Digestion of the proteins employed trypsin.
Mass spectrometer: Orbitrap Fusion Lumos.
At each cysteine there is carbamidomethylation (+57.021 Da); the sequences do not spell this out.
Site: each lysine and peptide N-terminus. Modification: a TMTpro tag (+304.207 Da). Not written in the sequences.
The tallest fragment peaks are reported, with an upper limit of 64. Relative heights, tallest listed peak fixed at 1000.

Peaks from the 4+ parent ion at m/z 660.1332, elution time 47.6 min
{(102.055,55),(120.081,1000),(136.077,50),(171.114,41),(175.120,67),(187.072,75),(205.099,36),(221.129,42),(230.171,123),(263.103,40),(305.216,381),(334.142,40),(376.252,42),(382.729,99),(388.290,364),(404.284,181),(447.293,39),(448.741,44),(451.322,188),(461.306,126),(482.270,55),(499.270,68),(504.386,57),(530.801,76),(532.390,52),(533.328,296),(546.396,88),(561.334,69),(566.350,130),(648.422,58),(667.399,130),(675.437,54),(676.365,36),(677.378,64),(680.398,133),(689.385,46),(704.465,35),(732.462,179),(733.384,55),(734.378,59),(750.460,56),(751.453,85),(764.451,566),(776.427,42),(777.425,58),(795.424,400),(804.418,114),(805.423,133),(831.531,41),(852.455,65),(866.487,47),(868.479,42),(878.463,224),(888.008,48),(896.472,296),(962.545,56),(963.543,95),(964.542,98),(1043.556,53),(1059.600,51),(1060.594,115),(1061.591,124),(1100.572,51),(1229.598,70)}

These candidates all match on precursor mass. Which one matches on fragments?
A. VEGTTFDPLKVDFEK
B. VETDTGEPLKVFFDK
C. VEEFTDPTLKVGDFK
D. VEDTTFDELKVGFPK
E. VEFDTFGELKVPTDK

E: VEFDTFGELKVPTDK. Series b and y, matched ions: 3 for A, 4 for B, 3 for C, 3 for D and 14 for E.

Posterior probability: 0.99
Labelled peaks: 451.32 = y1 | 566.35 = y2 | 667.40 = y3 | 764.45 = y4 | 382.73 = y4(2+) | 648.42 = y6(2+) | 404.28 = b1 | 533.33 = b2 | 680.40 = b3 | 795.42 = b4 | 896.47 = b5 | 1100.57 = b7 | 1229.60 = b8 | 888.01 = b10(2+) | 878.46 = b5-H2O | 868.48 = a5 | 187.07 = int GE | 205.10 = int FG | 263.10 = int FD | 334.14 = int FGE | 546.40 = int LK | 675.44 = int ELK | 732.46 = int GELK | 102.06 = E immonium | 120.08 = F immonium | 305.22 = intact tag